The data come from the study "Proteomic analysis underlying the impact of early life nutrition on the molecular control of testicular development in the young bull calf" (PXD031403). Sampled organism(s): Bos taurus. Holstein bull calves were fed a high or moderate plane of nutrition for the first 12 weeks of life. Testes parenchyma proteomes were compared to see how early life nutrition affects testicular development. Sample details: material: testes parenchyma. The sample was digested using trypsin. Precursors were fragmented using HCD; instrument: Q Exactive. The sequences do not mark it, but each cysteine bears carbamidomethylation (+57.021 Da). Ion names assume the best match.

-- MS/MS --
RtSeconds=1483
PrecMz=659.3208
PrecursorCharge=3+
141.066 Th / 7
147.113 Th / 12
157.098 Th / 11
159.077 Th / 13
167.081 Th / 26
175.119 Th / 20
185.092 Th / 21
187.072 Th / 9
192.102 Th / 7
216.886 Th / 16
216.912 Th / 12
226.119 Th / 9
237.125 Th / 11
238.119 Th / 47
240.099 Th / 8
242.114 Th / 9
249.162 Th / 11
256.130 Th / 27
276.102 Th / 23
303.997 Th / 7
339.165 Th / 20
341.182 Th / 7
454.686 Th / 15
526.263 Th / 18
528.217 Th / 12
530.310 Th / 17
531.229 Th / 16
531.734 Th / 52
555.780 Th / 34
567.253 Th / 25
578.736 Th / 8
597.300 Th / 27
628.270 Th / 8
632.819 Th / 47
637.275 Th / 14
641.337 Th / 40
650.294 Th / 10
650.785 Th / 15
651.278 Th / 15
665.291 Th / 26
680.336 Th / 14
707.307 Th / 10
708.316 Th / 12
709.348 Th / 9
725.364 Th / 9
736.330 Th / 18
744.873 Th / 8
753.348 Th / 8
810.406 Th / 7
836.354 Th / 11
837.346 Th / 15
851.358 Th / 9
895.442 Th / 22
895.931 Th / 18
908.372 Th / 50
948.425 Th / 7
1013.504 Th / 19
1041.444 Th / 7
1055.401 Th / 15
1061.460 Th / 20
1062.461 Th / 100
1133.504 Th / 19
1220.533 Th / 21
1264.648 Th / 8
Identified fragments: y1+ +R at 175.119; y10+ at 1013.504; y11++ +P at 555.780; y13+ +PG at 1264.648; y13++ at 632.819; y15++ +GQ at 725.364; y17++ +AV at 810.406; y19++ +P(+15.99)G at 895.442; y19+++ at 597.300; b2+ +GE at 187.072; a2+ at 159.077
Best candidate: GEP(+15.99)GAVGQPGPPGPSGEEGKR
Probability: 40%
Not ruled out: something else (confidence 60%)